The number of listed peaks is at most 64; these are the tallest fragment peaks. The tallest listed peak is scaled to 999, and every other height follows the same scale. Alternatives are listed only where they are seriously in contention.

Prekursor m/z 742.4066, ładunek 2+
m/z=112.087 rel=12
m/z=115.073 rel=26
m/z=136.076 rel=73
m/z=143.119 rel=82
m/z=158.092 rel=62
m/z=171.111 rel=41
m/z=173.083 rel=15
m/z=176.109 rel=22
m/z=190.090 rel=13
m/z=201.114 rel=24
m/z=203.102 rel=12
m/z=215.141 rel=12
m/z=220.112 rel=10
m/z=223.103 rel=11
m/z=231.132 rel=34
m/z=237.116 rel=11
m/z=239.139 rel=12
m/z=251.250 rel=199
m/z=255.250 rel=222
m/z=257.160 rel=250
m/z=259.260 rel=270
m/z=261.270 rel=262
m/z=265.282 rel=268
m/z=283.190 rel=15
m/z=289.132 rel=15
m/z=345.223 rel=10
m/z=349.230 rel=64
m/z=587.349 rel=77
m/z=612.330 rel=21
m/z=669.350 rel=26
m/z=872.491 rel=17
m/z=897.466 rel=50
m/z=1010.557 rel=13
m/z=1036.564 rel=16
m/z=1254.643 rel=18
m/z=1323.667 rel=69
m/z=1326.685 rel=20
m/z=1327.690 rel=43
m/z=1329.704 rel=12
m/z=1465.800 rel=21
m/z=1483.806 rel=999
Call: (+304.21)-GSYGLDLEAVR, 99%
Modifications: a TMTpro tag on the N-terminus; Precursor mass error: -1.1 ppm; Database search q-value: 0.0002
Fragment assignments:
m/z=112.087 rel=12 ann=imm. R-NH3
m/z=115.073 rel=26 ann=none
m/z=136.076 rel=73 ann=imm. Y
m/z=143.119 rel=82 ann=none
m/z=158.092 rel=62 ann=y1-NH3
m/z=171.111 rel=41 ann=none
m/z=173.083 rel=15 ann=none
m/z=176.109 rel=22 ann=none
m/z=190.090 rel=13 ann=none
m/z=201.114 rel=24 ann=none
m/z=203.102 rel=12 ann=none
m/z=215.141 rel=12 ann=none
m/z=220.112 rel=10 ann=none
m/z=223.103 rel=11 ann=none
m/z=231.132 rel=34 ann=none
m/z=237.116 rel=11 ann=none
m/z=239.139 rel=12 ann=none
m/z=251.250 rel=199 ann=none
m/z=255.250 rel=222 ann=none
m/z=257.160 rel=250 ann=y2-NH3
m/z=259.260 rel=270 ann=none
m/z=261.270 rel=262 ann=none
m/z=265.282 rel=268 ann=none
m/z=283.190 rel=15 ann=none
m/z=289.132 rel=15 ann=none
m/z=345.223 rel=10 ann=y3
m/z=349.230 rel=64 ann=none
m/z=587.349 rel=77 ann=y5
m/z=612.330 rel=21 ann=b3
m/z=669.350 rel=26 ann=b4
m/z=872.491 rel=17 ann=y8
m/z=897.466 rel=50 ann=b6
m/z=1010.557 rel=13 ann=b7
m/z=1036.564 rel=16 ann=none
m/z=1254.643 rel=18 ann=none
m/z=1323.667 rel=69 ann=none
m/z=1326.685 rel=20 ann=none
m/z=1327.690 rel=43 ann=none
m/z=1329.704 rel=12 ann=none
m/z=1465.800 rel=21 ann=none
m/z=1483.806 rel=999 ann=prec

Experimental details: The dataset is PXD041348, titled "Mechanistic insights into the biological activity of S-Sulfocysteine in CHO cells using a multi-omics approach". Origin (species): Cricetulus griseus. The study examines how S-sulfocysteine, a cysteine derivative used in feeds, is taken up and metabolized by antibody-producing CHO-K1 GS cells during a fed-batch process. Cells fed cysteine or S-sulfocysteine were sampled over culture days for metabolomics and TMT-based proteomics. These runs are high-pH fractions of one TMT-multiplexed day-10 proteome sample. Proteolytic enzyme: trypsin. Mass spectrometer used: timsTOF Pro.